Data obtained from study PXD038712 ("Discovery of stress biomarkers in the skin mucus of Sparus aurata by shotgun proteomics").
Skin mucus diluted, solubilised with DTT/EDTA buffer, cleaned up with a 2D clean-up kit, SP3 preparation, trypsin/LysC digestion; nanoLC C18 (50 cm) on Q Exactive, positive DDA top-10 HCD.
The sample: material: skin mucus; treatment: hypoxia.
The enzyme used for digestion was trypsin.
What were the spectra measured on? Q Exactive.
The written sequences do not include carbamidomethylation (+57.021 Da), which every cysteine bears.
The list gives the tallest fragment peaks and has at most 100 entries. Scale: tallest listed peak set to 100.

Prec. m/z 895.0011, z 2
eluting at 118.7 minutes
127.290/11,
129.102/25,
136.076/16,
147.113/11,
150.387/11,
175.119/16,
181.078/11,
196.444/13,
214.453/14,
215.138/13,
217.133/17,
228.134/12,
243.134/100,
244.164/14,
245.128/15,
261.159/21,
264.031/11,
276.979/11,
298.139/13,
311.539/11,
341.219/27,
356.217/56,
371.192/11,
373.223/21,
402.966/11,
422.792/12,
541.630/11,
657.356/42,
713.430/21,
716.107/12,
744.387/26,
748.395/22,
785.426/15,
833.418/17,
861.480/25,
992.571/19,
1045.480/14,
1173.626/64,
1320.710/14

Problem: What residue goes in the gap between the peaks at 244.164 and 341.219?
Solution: Gap 97.055: proline (P), residue mass 97.053.

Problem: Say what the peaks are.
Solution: 147.113 [y1 +K], 244.164 [y2 +P], 341.219 [y3 +P], 243.134 [b2 +IE], 356.217 [b3 +I], 713.430 [b6 +IFP], 1173.626 [b10], 1320.710 [b11 +F], 129.102 [y1-H2O], 215.138 [a2], 217.133 [FP-CO internal], 245.128 [FP internal], 261.159 [IF internal], 298.139 [PAE internal], 373.223 [PFK internal], 136.076 [Y immonium]

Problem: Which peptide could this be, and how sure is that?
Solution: IEIIFPAEYPFKPPK (confidence 0.99)
Probably co-isolated: HTVEVLSLLSDDVETDDASPGENLK (3+), giving 657.356 [y6], 744.387 [y7], 992.571 [b9], 1045.480 [y10]